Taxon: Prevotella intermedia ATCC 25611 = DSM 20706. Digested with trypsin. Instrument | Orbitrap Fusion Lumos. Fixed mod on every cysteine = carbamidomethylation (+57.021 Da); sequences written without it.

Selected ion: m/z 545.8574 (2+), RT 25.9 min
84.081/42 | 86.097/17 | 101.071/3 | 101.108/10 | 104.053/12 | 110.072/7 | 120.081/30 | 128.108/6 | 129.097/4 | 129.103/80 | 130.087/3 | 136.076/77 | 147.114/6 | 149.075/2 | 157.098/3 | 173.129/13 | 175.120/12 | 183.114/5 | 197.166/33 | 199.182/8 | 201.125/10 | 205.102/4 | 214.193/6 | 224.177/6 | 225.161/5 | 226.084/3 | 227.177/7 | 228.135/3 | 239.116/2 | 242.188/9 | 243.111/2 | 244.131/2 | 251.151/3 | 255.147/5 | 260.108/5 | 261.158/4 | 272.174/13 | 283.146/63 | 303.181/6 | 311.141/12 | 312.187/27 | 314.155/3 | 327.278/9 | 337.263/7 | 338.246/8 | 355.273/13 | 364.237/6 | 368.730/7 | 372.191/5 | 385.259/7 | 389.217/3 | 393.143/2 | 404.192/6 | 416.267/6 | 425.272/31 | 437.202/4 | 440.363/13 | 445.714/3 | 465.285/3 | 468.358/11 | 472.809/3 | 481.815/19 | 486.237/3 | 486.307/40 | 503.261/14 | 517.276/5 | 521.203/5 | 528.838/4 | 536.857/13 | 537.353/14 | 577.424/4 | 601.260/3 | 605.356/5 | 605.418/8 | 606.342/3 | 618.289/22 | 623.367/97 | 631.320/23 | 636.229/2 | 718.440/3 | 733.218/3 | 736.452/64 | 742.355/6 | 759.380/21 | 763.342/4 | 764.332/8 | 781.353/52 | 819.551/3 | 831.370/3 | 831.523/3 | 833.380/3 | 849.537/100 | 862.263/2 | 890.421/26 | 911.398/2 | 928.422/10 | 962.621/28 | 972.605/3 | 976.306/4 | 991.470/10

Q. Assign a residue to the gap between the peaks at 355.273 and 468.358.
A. The gap is 113.085, which matches leucine or isoleucine (L/I), residue mass 113.084.

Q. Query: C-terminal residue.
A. R, arginine.

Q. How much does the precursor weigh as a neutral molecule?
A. Result 1089.700 Da; calc: (m/z − 1.00728) × 2.

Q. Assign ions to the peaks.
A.
175.120,y1
272.174,y2
385.259,y3
486.307,y4
623.367,y5
312.187,y5^2
736.452,y6
368.730,y6^2
849.537,y7
425.272,y7^2
962.621,y8
481.815,y8^2
242.188,b2
355.273,b3
468.358,b4
605.418,b5
819.551,b7
255.147,y2-NH3
605.356,y5-H2O
606.342,y5-NH3
303.181,y5-H2O^2
718.440,y6-H2O
831.523,y7-H2O
416.267,y7-H2O^2
472.809,y8-H2O^2
224.177,b2-H2O
225.161,b2-NH3
337.263,b3-H2O
338.246,b3-NH3
101.108,a1
214.193,a2
327.278,a3
440.363,a4
577.424,a5
536.857,p-H2O^2
537.353,p-NH3^2
199.182,int(IL-CO)
227.177,int(IL)
239.116,int(HT)
251.151,int(IH)
364.237,int(LIH)
465.285,int(LIHT)
84.081,K-NH3 immonium
86.097,L/I immonium
110.072,H immonium

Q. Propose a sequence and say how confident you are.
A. KILIHTLPR
Conf.: very strong
Apparently also in the isolation window: VTMQNLNDR (2+), giving b2 201.125, y3 404.192, y4 517.276, y5 631.320, y6 759.380, y7 890.421, y8 991.470